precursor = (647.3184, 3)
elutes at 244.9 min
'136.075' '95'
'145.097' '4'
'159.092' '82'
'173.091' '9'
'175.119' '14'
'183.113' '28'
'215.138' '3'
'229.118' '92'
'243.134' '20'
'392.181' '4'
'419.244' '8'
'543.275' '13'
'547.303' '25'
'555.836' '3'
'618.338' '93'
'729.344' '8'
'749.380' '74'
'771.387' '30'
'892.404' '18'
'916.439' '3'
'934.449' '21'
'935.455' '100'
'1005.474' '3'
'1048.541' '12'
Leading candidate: LTGDVDQYLWMAQMLR (secure, 99%)
Explained intensity: 70%
Bond coverage: 9 of 15
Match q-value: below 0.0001
Protein: D-amino acid dehydrogenase 2 (dadA2, Q88CB1)
Taxon: Pseudomonas putida
Peak labels: y7 935.455; imm(Y) 136.075; y5 618.338; imm(W) 159.092; y6 749.380; y4 547.303; b8 892.404; y1 175.119; y8 1048.541; b7 729.344; y3 419.244; b2 215.138

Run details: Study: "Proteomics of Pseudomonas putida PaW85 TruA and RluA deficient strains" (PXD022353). Origin (species): Pseudomonas putida KT2440. Experimental condition: strain: PaW85 (KT2440 isogenic); material: whole cells; genotype: rluA deletion; medium: M9 glucose + casamino acids; time: mid-log phase. Enzymatic digestion was performed using trypsin. The instrument in this experiment was LTQ Orbitrap XL.